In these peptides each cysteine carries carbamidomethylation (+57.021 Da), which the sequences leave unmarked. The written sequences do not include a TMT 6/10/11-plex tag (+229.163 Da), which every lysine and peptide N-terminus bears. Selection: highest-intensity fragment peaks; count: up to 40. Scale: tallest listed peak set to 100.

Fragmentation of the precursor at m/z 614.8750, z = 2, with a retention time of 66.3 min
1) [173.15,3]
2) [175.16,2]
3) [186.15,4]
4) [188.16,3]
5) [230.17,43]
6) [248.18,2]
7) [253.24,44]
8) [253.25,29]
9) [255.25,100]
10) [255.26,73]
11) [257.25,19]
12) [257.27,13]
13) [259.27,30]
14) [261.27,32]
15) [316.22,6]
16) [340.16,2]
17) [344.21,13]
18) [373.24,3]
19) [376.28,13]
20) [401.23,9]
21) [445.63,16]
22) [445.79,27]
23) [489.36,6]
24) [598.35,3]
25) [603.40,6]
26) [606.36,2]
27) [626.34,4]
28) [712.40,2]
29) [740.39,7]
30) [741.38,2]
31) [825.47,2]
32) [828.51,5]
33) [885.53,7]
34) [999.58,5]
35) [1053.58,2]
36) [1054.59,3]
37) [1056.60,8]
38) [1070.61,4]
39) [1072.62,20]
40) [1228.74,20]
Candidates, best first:
1) NGPQNLK (probable, 90%)
Modified residues: only the fixed ones
Elemental formula: C48[13C]8H95N13[15N]2O15
Calculated mass: 1227.7341 Da
Mass error: +1.1 ppm
Matched intensity: 25%
Bond coverage: 5 of 6
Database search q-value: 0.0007
Order not shown by the fragments: P3-Q4
Ion assignments: 230.17 cleaved tag | 1228.74 parent | 376.28 y(1) | 344.21 b(1) | 401.23 b(2) | 885.53 y(6) | 740.39 b(5) | 316.22 a(1) | 603.40 y(3) | 489.36 y(2) | 828.51 y(5) | 626.34 b(4) | 373.24 a(2) | 598.35 a(4) | 712.40 a(5) | 606.36 parent-NH3++

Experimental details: The sample comes from Mytilus galloprovincialis. Digestion was done with trypsin. The mass spectrometer was LTQ Orbitrap Elite.